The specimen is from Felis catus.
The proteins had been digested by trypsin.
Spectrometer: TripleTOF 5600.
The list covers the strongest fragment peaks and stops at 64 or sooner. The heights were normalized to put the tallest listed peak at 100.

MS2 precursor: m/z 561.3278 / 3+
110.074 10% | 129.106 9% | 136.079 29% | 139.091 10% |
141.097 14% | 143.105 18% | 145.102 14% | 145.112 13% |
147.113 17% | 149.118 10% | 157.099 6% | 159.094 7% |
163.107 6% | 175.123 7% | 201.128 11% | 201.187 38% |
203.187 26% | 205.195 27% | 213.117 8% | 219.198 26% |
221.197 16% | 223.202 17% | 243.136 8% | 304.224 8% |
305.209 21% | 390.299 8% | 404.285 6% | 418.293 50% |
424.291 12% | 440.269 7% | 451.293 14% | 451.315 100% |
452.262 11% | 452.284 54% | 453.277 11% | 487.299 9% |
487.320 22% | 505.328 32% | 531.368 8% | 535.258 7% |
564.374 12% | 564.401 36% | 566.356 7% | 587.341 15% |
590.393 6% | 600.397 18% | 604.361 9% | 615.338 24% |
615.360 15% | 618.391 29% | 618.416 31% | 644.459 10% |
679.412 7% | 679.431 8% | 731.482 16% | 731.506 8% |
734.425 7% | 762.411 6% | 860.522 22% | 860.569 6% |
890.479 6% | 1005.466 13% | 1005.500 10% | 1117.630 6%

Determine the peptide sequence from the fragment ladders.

The precursor ion at m/z 561.3278 carries charge 3+, so its neutral mass is 1680.962 Da.

The b-ion series, read from the N-terminus, with a start of 1.007 (one proton):
b1 452.284: +451.277 = F with the terminal +304.21
b2 615.338: +163.054 = Y
b3 762.411: +147.073 = F
b4 890.479: +128.068 = Q
b5 1005.500: +115.021 = D
The last b ion falls 658.46 short of MH+ minus water, which corresponds to a gap, left open

Combined: (itraq8)-FYFQD(658.46 Da). These steps give only the mass of each gap.

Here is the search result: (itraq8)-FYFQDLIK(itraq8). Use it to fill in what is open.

The gap of 658.46 is LIK(itraq8), calculated 658.468.
Total: 1680.970 Da calculated, 1680.962 Da from the precursor.

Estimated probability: 99%
Interpreted peaks:
  136.079 imm. Y
  424.291 a1
  451.315 y1
  452.284 b1
  564.401 y2
  587.341 a2
  615.338 b2
  734.425 a3
  762.411 b3
  890.479 b4
  1005.500 b5